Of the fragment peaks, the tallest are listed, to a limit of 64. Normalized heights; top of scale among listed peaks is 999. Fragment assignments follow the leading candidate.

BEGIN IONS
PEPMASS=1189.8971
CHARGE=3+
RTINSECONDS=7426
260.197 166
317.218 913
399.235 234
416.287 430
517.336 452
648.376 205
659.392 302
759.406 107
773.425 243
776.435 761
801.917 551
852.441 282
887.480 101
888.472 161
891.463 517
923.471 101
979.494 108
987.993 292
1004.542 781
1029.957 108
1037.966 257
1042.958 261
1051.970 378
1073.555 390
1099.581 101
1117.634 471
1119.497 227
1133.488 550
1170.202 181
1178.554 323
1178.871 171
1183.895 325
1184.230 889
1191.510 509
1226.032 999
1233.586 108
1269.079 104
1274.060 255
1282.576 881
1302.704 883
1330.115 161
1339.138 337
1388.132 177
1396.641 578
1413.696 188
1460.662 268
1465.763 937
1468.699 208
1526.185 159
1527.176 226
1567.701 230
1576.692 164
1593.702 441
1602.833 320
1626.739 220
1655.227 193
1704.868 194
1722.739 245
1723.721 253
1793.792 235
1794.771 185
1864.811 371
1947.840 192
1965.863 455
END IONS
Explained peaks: 260.197 -> y2, 317.218 -> y3, 399.235 -> b3, 416.287 -> y4, 517.336 -> y5, 648.376 -> y6, 659.392 -> b5, 759.406 -> y7-NH3, 773.425 -> b6, 776.435 -> y7, 801.917 -> y14(2+), 852.441 -> y15(2+), 887.480 -> b8, 891.463 -> y8, 923.471 -> y17(2+), 979.494 -> y18-NH3(2+), 987.993 -> y18(2+), 1004.542 -> y9, 1042.958 -> b18-H2O(2+), 1051.970 -> b18(2+), 1073.555 -> b9, 1117.634 -> y10, 1133.488 -> b19(2+), 1183.895 -> p-H2O(3+), 1184.230 -> p-NH3(3+), 1226.032 -> b21(2+), 1233.586 -> b10, 1274.060 -> b22-NH3(2+), 1282.576 -> b22(2+), 1302.704 -> y12, 1330.115 -> b23-H2O(2+), 1339.138 -> b23(2+), 1388.132 -> b24-NH3(2+), 1396.641 -> b24(2+), 1460.662 -> b25(2+), 1465.763 -> y13, 1526.185 -> b26(2+), 1567.701 -> b27-H2O(2+), 1576.692 -> b27(2+), 1593.702 -> b13, 1602.833 -> y14, 1722.739 -> b14, 1793.792 -> b15, 1864.811 -> b16, 1947.840 -> b17-H2O, 1965.863 -> b17
Match: RLEFINGGWC[Carbamidomethyl]MNDEAATHYNAIIDQMTVGLK
Certainty: very strong
Modified residues: carbamidomethylation on C10; Calculated monoisotopic mass: 3566.6745 Da; Error: -1.4 ppm; Explained intensity: 83%; Cleavages seen: 22 of 30; Taxon: Nematostella vectensis

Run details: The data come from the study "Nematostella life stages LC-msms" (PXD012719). Source organism: Nematostella vectensis. The sample was digested using trypsin. Instrument and fragmentation method: Q Exactive, HCD.